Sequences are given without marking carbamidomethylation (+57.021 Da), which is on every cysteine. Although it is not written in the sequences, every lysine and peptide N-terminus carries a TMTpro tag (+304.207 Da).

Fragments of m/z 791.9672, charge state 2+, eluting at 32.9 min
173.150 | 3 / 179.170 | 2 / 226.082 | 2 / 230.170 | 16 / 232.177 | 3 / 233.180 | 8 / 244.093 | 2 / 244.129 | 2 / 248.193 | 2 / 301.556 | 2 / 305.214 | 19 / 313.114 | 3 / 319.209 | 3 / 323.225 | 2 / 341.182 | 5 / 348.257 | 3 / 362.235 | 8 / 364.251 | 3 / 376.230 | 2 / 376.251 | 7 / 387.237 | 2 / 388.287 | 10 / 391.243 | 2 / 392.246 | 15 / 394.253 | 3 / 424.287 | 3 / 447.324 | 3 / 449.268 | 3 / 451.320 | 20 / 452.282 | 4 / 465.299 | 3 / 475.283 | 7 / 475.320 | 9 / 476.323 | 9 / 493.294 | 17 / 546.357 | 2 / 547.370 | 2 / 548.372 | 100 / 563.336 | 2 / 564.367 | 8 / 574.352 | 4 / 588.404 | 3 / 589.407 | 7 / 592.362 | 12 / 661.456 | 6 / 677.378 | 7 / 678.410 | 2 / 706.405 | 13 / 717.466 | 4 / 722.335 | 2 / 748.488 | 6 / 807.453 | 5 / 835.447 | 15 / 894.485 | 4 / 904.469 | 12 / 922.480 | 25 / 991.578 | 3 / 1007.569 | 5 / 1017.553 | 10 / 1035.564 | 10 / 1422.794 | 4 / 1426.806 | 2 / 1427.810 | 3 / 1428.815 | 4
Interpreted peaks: 451.32 = y1 +K, 548.37 = y2 +P, 661.46 = y3 +L, 748.49 = y4 +S, 991.58 = y6 +NE, 392.25 = b1 +S, 493.29 = b2 +T, 592.36 = b3 +V, 706.41 = b4 +N, 835.45 = b5 +E, 922.48 = b6 +S, 1035.56 = b7 +L, 475.28 = b2-H2O, 574.35 = b3-H2O, 904.47 = b6-H2O, 1017.55 = b7-H2O, 364.25 = a1, 465.30 = a2, 564.37 = a3, 678.41 = a4, 807.45 = a5, 894.49 = a6, 1007.57 = a7, 226.08 = int. NE-H2O, 244.09 = int. NE, 305.21 = whole tag
Assignment: STVNESLPK [99%]
Modifications: only the fixed ones; Molecular formula: C57[13C]14H121N13[15N]4O22; Mass error: -1.6 ppm; Intensity explained: 67%; Bonds covered: 8 of 8; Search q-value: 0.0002; Protein: Similar to RalBP1 associated Eps domain containing protein 2 (RalBP1-interacting protein 2) (Predicted) (Reps2, A6K2P2); Protein positions: 419-427; Taxon: Rattus norvegicus

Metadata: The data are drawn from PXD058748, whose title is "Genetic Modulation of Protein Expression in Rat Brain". The sample was sourced from Rattus norvegicus. Sample details: material: whole brain. Enzyme used for proteolysis: trypsin. Acquisition details: instrument Orbitrap Fusion, fragmentation HCD.